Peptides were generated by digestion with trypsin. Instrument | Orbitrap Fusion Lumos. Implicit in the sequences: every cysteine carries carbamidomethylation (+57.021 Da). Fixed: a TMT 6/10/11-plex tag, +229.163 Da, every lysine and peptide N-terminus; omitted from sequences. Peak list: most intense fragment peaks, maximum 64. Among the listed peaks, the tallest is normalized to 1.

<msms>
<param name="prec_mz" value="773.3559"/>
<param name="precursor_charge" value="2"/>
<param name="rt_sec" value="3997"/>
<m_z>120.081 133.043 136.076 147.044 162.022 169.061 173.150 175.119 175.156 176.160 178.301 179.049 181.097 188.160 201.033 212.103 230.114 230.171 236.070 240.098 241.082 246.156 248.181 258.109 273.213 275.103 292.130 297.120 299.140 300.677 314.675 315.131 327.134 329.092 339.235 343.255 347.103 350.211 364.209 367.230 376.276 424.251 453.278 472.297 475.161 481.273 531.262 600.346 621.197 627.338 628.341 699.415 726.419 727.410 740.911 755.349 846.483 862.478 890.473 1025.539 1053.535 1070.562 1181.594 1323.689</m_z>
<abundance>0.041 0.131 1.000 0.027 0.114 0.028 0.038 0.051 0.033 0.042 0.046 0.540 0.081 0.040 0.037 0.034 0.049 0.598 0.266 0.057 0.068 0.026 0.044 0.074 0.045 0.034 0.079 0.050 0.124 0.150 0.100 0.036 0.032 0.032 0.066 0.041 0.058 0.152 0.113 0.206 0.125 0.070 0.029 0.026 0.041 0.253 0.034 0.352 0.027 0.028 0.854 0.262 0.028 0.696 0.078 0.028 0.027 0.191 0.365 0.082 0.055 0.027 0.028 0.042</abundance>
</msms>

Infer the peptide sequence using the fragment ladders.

The uncharged mass of the precursor at m/z 773.3559 (2+) is 1544.697 Da.

For the b series, read from the N-terminus and start from a proton (1.007):
b1 367.230: +366.223 = H with the terminal +229.16
b2 424.251: +57.021 = G
b3 481.273: +57.022 = G
b4 628.341: +147.068 = F
b5 727.410: +99.069 = V
b6 890.473: +163.063 = Y
b7 1053.535: +163.062 = Y
b8 1181.594: +128.059 = Q
Final b -> MH+ less water: 346.10 = possibly C(+57.02) + W

Reading, N- to C-terminus: HGGFVYYQ<gap 346.10> (unresolved stretches are given as masses).

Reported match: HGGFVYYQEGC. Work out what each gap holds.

Gap 346.10 -> EGC[Carbamidomethyl] (346.095)
The whole peptide comes to 1544.692 Da, against 1544.697 measured.

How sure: very strong
What each peak is: 120.081 = imm. F, 133.043 = imm. C(cam), 136.076 = imm. Y, 179.049 = y1, 230.114 = QE-CO internal, 230.171 = intact tag, 236.070 = y2, 240.098 = QE-H2O internal, 258.109 = QE internal, 292.130 = YQ internal, 297.120 = QEG-H2O internal, 299.140 = YY-CO internal, 315.131 = QEG internal, 327.134 = YY internal, 339.235 = a1, 347.103 = y3-H2O, 364.209 = b5++, 367.230 = b1, 424.251 = b2, 453.278 = a3, 475.161 = y4-H2O, 481.273 = b3, 600.346 = a4, 628.341 = b4, 699.415 = a5, 727.410 = b5, 862.478 = a6, 890.473 = b6, 1025.539 = a7, 1053.535 = b7, 1181.594 = b8